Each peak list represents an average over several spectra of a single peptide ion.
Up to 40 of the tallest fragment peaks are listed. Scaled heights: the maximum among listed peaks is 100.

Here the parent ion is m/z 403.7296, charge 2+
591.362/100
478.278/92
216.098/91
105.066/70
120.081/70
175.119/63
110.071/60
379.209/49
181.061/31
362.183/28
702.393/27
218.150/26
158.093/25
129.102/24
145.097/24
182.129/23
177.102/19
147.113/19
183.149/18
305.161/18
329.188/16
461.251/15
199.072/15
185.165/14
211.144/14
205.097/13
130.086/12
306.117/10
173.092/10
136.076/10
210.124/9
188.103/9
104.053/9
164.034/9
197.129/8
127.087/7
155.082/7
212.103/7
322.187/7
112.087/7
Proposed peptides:
1. SQIVGFR (near certain, 99%)
PTMs: none | Molecular formula: C36H59N11O10 | Species: Escherichia coli | Residues the ladder does not order: S1-Q2
Assigned peaks: Imm-R-17 (112.087) | Imm-F (120.081) | y1-17 (158.093) | y1 (175.119) | internal-GF-28 (177.102) | a2 (188.103) | b2-17 (199.072) | internal-GF (205.097) | b2 (216.098) | y2-17 (305.161) | y2 (322.187) | y3-17 (362.183) | y3 (379.209) | y4-17 (461.251) | y4 (478.278) | y5 (591.362) | y6-17 (702.393)

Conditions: Sample: Escherichia coli. Ion dissociation was performed by HCD.